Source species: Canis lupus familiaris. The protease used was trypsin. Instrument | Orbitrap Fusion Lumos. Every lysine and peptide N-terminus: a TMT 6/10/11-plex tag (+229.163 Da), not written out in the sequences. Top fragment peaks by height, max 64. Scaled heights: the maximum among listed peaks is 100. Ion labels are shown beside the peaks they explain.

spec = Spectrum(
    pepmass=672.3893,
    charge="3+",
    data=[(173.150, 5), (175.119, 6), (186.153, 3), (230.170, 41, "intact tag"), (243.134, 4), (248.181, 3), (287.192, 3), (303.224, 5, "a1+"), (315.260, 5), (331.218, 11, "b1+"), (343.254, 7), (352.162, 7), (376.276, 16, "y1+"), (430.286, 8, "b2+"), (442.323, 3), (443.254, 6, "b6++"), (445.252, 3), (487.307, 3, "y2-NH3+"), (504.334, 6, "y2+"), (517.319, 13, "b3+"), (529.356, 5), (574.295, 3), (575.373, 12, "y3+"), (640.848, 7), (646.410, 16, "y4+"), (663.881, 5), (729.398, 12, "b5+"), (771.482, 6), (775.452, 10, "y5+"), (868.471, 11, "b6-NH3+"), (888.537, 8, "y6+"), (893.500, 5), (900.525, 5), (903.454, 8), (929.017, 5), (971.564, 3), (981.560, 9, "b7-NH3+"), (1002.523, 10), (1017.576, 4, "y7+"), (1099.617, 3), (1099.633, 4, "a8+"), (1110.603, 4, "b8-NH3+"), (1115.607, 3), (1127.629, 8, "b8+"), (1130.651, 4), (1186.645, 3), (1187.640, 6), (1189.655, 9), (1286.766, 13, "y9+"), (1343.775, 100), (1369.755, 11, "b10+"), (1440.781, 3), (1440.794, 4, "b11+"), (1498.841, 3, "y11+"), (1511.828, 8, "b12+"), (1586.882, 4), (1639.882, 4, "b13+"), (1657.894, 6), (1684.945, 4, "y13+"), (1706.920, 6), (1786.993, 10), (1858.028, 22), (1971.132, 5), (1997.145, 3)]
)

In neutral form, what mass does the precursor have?
In daltons, 2014.146, from (m/z − 1.00728) × 3.

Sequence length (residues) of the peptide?
Residues: 14.

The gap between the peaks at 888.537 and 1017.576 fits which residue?
The observed gap, 129.039, agrees with the residue mass of glutamate (E), 129.043.

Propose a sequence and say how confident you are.
TVSPDRLELEAAQK (0.99)

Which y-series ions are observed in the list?
y1, y2, y3, y4, y5, y6, y7, y9, y11 and y13.

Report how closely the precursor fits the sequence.
With a calculated m/z of 672.3894, the error comes to -0.2 ppm.

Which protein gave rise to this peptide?
Importin subunit beta-1 (KPNB1, A0A8C0Q8I4), residues 10 to 23.

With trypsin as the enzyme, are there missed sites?
1, C-terminal to R6.